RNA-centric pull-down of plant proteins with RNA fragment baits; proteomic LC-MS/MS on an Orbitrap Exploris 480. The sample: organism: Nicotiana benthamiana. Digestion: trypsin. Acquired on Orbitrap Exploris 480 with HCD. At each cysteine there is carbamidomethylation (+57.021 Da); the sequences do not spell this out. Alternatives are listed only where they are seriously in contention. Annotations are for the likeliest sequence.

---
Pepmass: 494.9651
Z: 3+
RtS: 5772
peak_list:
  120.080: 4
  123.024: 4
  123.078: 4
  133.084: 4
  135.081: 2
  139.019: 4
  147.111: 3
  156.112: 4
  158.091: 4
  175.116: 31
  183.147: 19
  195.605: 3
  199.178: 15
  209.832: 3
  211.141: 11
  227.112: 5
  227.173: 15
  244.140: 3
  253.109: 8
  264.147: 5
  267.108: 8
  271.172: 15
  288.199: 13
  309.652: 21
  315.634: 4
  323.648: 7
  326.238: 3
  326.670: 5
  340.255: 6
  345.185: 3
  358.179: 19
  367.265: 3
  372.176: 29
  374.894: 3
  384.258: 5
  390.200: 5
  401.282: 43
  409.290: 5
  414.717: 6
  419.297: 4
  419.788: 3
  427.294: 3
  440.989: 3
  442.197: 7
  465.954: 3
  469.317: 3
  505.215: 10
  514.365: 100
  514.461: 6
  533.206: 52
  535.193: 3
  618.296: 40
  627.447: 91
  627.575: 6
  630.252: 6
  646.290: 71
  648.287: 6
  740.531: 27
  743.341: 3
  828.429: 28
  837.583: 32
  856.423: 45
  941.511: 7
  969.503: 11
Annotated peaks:
- y1-NH3, 158.091
- y1, 175.116
- internal LP-CO, 183.147
- internal LI-CO, 199.178
- internal LP, 211.141
- b2-NH3, 227.112
- internal LI, 227.173
- b2, 244.140
- b4^2+, 267.108
- y2-NH3, 271.172
- y2, 288.199
- b5^2+, 323.648
- internal LII, 340.255
- a3, 345.185
- b6^2+, 372.176
- y3-NH3, 384.258
- y3, 401.282
- y7^2+, 419.297
- a4, 505.215
- y4, 514.365
- b4, 533.206
- a5, 618.296
- y5, 627.447
- b5, 646.290
- y6, 740.531
- b6, 743.341
- a7, 828.429
- y7, 837.583
- b7, 856.423
- a8, 941.511
- b8, 969.503
Rank 1: SRECLPLIIILR
Est. probability: 75%
Could also be: SRECLPLILIIR (prob. 20%)
The I/L forms fit the peaks equally well.